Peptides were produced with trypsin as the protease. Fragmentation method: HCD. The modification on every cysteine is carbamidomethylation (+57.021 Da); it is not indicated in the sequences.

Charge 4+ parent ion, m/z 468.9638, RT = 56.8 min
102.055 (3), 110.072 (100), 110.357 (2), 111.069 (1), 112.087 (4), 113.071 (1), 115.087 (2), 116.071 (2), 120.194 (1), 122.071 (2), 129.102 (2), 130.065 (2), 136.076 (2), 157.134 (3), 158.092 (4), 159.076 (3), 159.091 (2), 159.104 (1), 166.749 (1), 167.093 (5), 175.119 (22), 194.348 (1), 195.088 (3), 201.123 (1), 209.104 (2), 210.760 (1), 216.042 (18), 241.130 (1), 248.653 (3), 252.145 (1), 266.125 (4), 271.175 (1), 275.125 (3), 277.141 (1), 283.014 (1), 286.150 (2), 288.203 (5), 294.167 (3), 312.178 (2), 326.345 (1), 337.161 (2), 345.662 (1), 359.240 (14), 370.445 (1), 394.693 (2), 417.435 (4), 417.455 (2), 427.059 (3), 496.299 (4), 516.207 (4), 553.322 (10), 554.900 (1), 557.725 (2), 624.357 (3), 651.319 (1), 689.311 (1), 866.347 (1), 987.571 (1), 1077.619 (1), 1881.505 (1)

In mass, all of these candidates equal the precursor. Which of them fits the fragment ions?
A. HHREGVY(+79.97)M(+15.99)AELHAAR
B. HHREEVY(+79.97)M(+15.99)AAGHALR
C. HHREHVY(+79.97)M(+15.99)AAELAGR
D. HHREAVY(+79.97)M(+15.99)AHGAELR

B, HHREEVY(+79.97)M(+15.99)AAGHALR. Series b and y, matched ions: 2 for A, 11 for B, 2 for C and 3 for D.

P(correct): 99%
Peaks accounted for: [(102.055, "immonium E"), (110.072, "immonium H"), (112.087, "immonium R-NH3"), (136.076, "immonium Y"), (158.092, "y1-NH3"), (167.093, "int(GH-CO)"), (175.119, "y1"), (195.088, "int(GH)"), (209.104, "int(HA)"), (216.042, "immonium Y(ph)"), (248.653, "y4^2"), (266.125, "int(AGH)"), (271.175, "y2-NH3"), (275.125, "b2"), (286.150, "int(RE)"), (288.203, "y2"), (294.167, "int(HR)"), (337.161, "int(AAGH)"), (359.240, "y3"), (394.693, "b6^2"), (496.299, "y4"), (516.207, "b7^2"), (553.322, "y5"), (624.357, "y6"), (689.311, "b5")]